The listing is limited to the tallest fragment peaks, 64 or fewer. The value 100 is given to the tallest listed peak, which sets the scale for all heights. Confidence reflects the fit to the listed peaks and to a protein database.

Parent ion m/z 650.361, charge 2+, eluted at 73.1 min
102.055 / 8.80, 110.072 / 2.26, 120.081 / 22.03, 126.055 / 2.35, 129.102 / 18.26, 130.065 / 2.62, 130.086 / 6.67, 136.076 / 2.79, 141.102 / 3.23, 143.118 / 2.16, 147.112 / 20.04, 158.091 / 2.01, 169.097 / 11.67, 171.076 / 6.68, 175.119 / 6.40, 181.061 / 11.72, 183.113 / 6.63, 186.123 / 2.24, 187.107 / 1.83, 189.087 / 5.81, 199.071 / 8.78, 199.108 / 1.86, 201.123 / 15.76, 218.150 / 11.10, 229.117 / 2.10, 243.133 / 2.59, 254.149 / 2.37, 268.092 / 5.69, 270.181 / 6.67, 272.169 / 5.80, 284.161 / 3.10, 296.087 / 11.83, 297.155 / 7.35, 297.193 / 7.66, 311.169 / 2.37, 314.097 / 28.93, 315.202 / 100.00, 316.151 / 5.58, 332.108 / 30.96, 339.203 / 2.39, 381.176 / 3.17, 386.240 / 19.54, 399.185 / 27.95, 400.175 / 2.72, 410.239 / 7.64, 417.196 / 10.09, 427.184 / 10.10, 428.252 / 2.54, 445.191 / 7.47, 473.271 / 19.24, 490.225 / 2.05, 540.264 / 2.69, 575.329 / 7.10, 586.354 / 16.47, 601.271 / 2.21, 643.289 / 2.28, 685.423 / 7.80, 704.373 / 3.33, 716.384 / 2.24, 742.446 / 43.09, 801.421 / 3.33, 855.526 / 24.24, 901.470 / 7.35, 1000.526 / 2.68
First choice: ESDILGVLSAPAK
Confidence in the match: 99%
Alternative assignments: n/a
Calculated mass: 1298.7082 Da; Backbone bonds with an ion: 10 of 12; Protein: Co-chaperonin GroES (groES, A0A1I7MY54); Protein positions: 87-99; Measured neutral mass: 1298.707 Da; Order not fixed by the main ion series: E1-D3
Ions assigned: 102.055 a1 | 129.102 y1-H2O | 130.086 y1-NH3 | 141.102 int(AP-CO) | 147.112 y1 | 169.097 int(AP) | 189.087 a2 | 199.071 b2-H2O | 201.123 y2-NH3 | 218.150 y2 | 229.117 int(DI) | 270.181 int(LGV) | 297.193 y3-H2O | 314.097 b3-H2O | 315.202 y3 | 316.151 int(SDI) | 332.108 b3 | 386.240 y4 | 417.196 a4 | 427.184 b4-H2O | 445.191 b4 | 473.271 y5 | 540.264 b5-H2O | 586.354 y6 | 685.423 y7 | 742.446 y8 | 855.526 y9

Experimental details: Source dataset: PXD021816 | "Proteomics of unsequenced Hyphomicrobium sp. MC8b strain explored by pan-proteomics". The sample was obtained from Hyphomicrobium sp. MC8b. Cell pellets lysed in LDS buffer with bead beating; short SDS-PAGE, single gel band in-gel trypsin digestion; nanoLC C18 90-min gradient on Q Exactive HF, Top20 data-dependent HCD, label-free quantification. Protease for the digest: trypsin. Source instrument: Q Exactive HF.